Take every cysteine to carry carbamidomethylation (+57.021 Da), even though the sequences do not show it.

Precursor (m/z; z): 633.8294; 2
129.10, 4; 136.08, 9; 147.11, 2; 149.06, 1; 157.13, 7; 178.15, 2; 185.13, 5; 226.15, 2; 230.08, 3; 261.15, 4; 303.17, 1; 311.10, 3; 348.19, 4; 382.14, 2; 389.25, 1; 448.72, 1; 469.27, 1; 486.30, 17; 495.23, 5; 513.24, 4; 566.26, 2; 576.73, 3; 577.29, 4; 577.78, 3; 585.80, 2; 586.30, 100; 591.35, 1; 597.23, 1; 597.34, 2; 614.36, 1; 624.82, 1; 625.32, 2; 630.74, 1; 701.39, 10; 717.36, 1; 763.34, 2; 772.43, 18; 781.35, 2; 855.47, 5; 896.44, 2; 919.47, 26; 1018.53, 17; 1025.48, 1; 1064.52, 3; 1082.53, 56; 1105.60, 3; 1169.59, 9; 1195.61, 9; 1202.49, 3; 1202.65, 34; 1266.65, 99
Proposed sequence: ALYM(ox)ASQPKNK, 0.99
Calculated monoisotopic mass: 1265.6438 Da; Bond coverage: 10 of 10; Protein match: Cytochrome c oxidase subunit 7A2-like, mitochondrial (COX7A2L, O14548)
Peak assignments: 129.10 = y1-H2O, 136.08 = immonium Y, 147.11 = y1, 157.13 = a2, 185.13 = b2, 261.15 = y2, 348.19 = b3, 382.14 = int. YM(ox)A, 389.25 = y3, 469.27 = y4-NH3, 486.30 = y4, 495.23 = b4, 566.26 = b5, 597.34 = y5-NH3, 614.36 = y5, 624.82 = p-H2O²⁺, 625.32 = p-NH3²⁺, 701.39 = y6, 717.36 = b7-CH4SO, 763.34 = b7-H2O, 772.43 = y7, 781.35 = b7, 855.47 = y8-CH4SO, 919.47 = y8, 1018.53 = y9-CH4SO, 1064.52 = y9-H2O, 1082.53 = y9, 1195.61 = y10, 1266.65 = p

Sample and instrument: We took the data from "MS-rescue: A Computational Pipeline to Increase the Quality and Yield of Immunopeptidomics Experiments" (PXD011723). Organism of origin: Homo sapiens. Measurement was carried out with no protease digestion. The mass spectrometer was Orbitrap Fusion Lumos.